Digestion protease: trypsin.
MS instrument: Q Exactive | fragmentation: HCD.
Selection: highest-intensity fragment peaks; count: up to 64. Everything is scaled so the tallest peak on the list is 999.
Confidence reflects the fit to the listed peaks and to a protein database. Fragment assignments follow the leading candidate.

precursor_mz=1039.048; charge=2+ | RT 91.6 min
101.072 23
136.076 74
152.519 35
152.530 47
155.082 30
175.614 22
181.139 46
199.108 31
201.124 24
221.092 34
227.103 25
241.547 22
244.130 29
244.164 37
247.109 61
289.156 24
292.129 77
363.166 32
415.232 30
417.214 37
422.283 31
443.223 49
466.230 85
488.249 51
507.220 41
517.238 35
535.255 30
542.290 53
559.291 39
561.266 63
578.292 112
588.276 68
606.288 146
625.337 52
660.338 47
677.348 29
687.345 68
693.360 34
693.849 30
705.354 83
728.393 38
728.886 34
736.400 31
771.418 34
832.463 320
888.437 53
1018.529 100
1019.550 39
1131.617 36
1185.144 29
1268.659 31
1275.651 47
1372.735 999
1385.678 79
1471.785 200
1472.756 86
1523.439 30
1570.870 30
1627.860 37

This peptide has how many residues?
Residue count: 20.

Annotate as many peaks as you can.
101.072 is Imm-Q; 136.076 is Imm-Y; 155.082 is int. PG; 181.139 is y1; 199.108 is int. PE-CO; 201.124 is int. SL; 221.092 is b2; 227.103 is int. PE; 244.130 is int. SGV; 292.129 is b3; 363.166 is b4; 422.283 is y3; 507.220 is b6; 578.292 is a7; 588.276 is b7-H2O; 606.288 is b7; 687.345 is b8-H2O; 705.354 is b8; 736.400 is y13++; 832.463 is y7; 1018.529 is y8; 1131.617 is y9; 1372.735 is y12; 1471.785 is y13; 1570.870 is y14

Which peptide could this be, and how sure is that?
YGAASGVVPGSLWPSPEQLR[Label:13C(6)]
Certainty: 99%

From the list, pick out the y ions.
y1, y3, y7, y8, y9, y12, y13 and y14.